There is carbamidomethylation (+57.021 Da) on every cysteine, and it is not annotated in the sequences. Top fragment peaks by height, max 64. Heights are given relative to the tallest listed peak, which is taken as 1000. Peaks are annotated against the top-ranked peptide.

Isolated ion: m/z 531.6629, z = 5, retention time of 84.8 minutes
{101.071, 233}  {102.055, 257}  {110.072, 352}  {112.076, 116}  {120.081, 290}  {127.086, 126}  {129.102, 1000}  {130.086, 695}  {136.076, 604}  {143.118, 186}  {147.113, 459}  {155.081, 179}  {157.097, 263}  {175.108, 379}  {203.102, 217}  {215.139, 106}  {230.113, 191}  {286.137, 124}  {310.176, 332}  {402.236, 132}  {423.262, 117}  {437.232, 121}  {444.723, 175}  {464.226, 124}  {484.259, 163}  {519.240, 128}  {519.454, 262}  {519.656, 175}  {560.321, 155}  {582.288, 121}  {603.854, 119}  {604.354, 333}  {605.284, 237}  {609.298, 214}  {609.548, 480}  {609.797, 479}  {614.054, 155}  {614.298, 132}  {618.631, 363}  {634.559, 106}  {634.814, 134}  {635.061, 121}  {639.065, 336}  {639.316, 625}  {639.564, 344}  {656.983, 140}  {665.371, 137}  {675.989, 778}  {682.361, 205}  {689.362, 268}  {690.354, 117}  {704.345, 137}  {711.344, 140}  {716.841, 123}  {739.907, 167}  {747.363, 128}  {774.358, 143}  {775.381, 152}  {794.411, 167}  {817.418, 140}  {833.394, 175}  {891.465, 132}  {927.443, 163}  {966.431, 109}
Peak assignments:
m/z 147.113: y1
m/z 310.176: y2
m/z 423.262: y3
m/z 560.321: y4
m/z 689.362: y5
m/z 817.418: y6
m/z 927.443: y15++
m/z 618.631: y15+++
m/z 704.345: y17+++
m/z 775.381: y19+++
m/z 203.102: b2
m/z 129.102: y1-H2O
m/z 130.086: y1-NH3
m/z 175.108: a2
m/z 101.071: imm Q
m/z 102.055: imm E
m/z 110.072: imm H
m/z 120.081: imm F
m/z 136.076: imm Y
Suggested sequence: TTQNVKEPGRYTFEDAQEHIYK
Certainty: very likely
Close rivals: none in contention
Mods: none
Chemical formula: C117H176N32O39
Protein match: Regulator of G-protein signaling 7 (RGS7, P49802)
Position in protein: 407-428
Taxon: Homo sapiens
Measured neutral mass: 2653.278 Da

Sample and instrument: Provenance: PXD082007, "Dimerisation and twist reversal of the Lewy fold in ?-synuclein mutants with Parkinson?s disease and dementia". organism=Homo sapiens. Sample details: material: brain; extract: sarkosyl-insoluble fraction; method: label-free LC-MS/MS, Q Exactive Plus. Digestion: trypsin. Acquired with HCD fragmentation.